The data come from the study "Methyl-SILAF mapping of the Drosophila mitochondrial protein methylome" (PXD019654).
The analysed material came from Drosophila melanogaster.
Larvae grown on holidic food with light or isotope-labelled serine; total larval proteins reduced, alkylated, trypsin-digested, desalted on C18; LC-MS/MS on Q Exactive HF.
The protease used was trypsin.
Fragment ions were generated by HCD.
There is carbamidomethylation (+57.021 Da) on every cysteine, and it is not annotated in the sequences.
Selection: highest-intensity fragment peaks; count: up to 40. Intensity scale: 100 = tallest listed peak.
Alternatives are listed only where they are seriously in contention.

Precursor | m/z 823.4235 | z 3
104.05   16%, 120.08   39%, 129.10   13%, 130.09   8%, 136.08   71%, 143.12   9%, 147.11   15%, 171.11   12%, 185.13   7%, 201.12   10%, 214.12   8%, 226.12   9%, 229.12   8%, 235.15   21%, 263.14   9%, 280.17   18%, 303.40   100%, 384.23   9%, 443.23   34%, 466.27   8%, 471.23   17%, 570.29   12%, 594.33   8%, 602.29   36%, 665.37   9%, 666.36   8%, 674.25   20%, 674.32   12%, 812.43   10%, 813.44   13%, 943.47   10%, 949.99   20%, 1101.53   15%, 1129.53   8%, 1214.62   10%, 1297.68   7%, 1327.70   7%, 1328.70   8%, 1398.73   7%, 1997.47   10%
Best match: [Gln->pyro-Glu]-QPVYVSDVAQAIINAAKDPDSAGR, 0.90
Calculated monoisotopic mass: 2467.2343 Da
Error: +5.8 ppm
Share of listed intensity explained: 39%
Measured neutral mass: 2467.249 Da
Stretches of unproven order: Q1-Y4, S6-Q10, N14-D18, P19-R24
Fragment matches: immonium Y 136.08; a3 280.17; int AQAI 384.23; a4 443.23; b4 471.23; b5 570.29; y6 602.29; y19(2+) 949.99; y11 1101.53; y12 1214.62; y13 1327.70; y13 iso1 1328.70; y14 1398.73